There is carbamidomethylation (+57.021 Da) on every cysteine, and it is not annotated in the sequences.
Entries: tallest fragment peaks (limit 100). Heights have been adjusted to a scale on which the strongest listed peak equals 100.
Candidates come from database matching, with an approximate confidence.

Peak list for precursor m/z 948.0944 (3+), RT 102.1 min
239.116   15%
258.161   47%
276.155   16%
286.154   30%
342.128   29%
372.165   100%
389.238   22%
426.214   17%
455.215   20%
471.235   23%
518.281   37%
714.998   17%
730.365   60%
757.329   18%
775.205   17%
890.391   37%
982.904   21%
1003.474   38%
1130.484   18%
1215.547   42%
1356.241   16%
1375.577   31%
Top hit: GQWVLMYFGFTHCPDICPDELEK (confidence 90%)
Explained intensity: 79%; Bond coverage: 10 of 22; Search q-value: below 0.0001; Observed mass: 2841.261 Da; Order not shown by the fragments: G1-W3, L5-H12, P14-D15, P18-D19, E22-K23
Peak identities:
mz,ion
258.16,internal WV-CO
276.16,y2
286.15,internal WV
342.13,internal PDE
372.17,b3
389.24,y3
455.22,internal PDEL
471.24,b4
518.28,y4
730.37,y6
890.39,y7
1003.47,y8
1215.55,y10
1375.58,y11

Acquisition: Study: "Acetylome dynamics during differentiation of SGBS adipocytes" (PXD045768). Biological source: Homo sapiens. Sample details: strain: SGBS; material: differentiating adipocytes (cells); treatment: adipogenic differentiation; extract: acetyl-lysine immunoaffinity enriched peptides. Proteins were digested with trypsin. Analysis was carried out on Q Exactive HF.